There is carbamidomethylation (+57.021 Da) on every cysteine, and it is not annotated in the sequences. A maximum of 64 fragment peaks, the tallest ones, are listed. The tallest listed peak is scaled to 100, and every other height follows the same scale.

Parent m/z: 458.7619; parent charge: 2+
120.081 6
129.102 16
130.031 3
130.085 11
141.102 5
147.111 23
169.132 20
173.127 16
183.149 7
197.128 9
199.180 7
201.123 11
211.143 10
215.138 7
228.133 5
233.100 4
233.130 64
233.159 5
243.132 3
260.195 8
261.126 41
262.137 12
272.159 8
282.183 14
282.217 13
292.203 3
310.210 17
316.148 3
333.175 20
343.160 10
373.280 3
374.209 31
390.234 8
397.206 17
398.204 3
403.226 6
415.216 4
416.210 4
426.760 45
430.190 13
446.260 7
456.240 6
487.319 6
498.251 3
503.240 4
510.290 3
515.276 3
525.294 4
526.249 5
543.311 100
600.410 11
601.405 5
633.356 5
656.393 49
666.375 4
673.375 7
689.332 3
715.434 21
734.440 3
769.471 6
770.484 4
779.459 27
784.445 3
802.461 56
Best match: M[+15.9949]LLPLADK, probability 0.99
Monoisotopic mass: 915.5099 Da; Precursor error: -0.8 ppm; Cleavages seen: 7 of 7; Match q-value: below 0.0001; Organism: Caenorhabditis elegans; Observed mass: 915.509 Da
Matched peaks: 147.111 = y1; 262.137 = y2; 333.175 = y3; 446.260 = y4; 543.311 = y5; 272.159 = y5^2; 656.393 = y6; 769.471 = y7; 261.126 = b2; 374.209 = b3; 129.102 = y1-H2O; 130.085 = y1-NH3; 316.148 = y3-NH3; 197.128 = b2-CH4SO; 310.210 = b3-CH4SO; 233.130 = a2; 426.760 = p-CH4SO^2; 183.149 = internal LP-CO; 211.143 = internal LP; 397.206 = internal PLAD

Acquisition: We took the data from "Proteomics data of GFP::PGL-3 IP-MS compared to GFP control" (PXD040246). The sample was sourced from Caenorhabditis elegans. Peptides were produced with trypsin as the protease. Instrument: Orbitrap Exploris 480, HCD.